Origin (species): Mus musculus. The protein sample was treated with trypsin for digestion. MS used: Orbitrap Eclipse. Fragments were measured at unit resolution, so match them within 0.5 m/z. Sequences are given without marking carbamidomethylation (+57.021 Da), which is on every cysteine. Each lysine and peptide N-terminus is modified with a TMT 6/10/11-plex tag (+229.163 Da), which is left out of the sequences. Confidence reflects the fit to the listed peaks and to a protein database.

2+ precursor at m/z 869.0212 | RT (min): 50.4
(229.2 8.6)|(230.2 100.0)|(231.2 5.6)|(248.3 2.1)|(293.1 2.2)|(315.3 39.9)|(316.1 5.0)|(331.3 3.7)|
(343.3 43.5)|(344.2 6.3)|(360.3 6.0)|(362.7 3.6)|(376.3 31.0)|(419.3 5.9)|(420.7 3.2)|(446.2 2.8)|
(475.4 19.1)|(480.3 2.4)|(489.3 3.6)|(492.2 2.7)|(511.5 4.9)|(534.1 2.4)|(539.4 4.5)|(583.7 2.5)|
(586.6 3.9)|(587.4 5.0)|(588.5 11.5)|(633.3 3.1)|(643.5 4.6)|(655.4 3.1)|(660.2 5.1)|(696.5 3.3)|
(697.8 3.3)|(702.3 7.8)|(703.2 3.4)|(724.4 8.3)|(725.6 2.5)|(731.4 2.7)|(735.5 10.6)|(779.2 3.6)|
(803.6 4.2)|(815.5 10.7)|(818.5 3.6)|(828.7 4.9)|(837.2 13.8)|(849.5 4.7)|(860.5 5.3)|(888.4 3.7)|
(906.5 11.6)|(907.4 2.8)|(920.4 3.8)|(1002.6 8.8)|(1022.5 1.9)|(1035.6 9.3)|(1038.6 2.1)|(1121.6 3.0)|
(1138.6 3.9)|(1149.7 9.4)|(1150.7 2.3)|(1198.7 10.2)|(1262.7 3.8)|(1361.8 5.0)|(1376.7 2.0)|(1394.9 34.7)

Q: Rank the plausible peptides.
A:
  LPVYEGNFIVK, secure, 99%

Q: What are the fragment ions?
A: a1 at 315.3, b1 at 343.3, y1 at 376.3, y2 at 475.4, a3 at 511.5, b3 at 539.4, y3 at 588.5, b4 at 702.3, b4 iso1 at 703.2, y4 at 735.5, y5 at 849.5, b6 at 888.4, y6 at 906.5, y6 iso1 at 907.4, b7 at 1002.6, y7 at 1035.6, b8 at 1149.7, b8 iso1 at 1150.7, y8 at 1198.7, b9 at 1262.7, b10 at 1361.8, y10-H2O at 1376.7, y10 at 1394.9

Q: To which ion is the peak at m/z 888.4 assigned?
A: What appears at m/z 888.4 is b6, namely the first 6 residues (LPVYEG), charge 1+.

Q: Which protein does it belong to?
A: Lysosomal alpha-mannosidase (Man2b1, O09159), residues 528 to 538.